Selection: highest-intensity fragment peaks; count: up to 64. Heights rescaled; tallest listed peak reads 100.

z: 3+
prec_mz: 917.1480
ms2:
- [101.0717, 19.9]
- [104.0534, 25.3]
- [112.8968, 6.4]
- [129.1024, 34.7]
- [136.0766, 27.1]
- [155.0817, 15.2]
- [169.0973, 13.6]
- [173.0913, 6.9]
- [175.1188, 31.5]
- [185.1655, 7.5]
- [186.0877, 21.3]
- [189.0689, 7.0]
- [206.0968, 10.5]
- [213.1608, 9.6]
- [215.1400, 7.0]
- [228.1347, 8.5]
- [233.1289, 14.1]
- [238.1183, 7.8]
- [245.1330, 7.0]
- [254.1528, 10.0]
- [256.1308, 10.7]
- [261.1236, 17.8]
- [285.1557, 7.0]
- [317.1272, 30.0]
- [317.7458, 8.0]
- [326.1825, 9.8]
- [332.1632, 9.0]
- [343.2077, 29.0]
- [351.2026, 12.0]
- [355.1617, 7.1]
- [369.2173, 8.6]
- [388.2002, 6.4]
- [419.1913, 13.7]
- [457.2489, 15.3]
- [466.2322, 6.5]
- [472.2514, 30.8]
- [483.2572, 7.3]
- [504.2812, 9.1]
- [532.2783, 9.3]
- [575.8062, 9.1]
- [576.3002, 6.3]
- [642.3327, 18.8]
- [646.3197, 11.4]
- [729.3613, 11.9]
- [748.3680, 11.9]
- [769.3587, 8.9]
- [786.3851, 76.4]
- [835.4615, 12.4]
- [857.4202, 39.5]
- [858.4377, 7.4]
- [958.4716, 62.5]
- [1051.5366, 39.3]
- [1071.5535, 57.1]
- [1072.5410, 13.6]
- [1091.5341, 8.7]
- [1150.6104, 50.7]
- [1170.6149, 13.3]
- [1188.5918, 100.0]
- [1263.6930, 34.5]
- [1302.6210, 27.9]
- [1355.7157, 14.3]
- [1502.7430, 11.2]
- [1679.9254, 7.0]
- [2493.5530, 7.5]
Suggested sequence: [+26.0157]-AGVKPEQVSEVIMGQVLTAGSGQNPAR
How sure: more likely than not, 80%
Observed mass: 2748.422 Da
Explained peaks: 786.39 y8; 958.47 y10; 1071.55 y11; 1150.61 b11; 857.42 y9; 1051.54 b10; 1263.69 b12; 175.12 y1; 317.13 internal MGQ; 343.21 y3; 104.05 imm(M); 186.09 internal GQ; 101.07 imm(Q); 642.33 y6; 457.25 y4; 155.08 b2; 1355.72 y14; 169.10 internal PA; 1170.61 y12; 835.46 b8; 729.36 y7; 254.15 b3; 326.18 y3-NH3; 213.16 internal VI; 575.81 b11++; 769.36 y8-NH3; 228.13 internal QV; 185.17 internal VI-CO; 483.26 internal KPEQ; 355.16 internal PEQ; 189.07 internal MG; 215.14 internal LT; 245.13 internal IM; 285.16 internal GQV; 173.09 internal TA

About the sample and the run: organism=Cupriavidus necator H16. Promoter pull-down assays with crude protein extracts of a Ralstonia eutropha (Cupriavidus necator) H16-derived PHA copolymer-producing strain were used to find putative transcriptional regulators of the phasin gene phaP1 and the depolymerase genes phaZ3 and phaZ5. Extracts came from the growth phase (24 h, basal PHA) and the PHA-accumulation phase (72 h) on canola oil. Sample conditions: strain: Re2058/pCB113 (derived from H16); material: promoter pull-down eluate from crude protein extract; medium: mineral salts medium with canola oil and urea; treatment: promoter DNA pull-down. enzyme=trypsin. The data come from Q Exactive HF. Processing: isotope clusters collapsed and converted to charge 1; other peaks left as measured.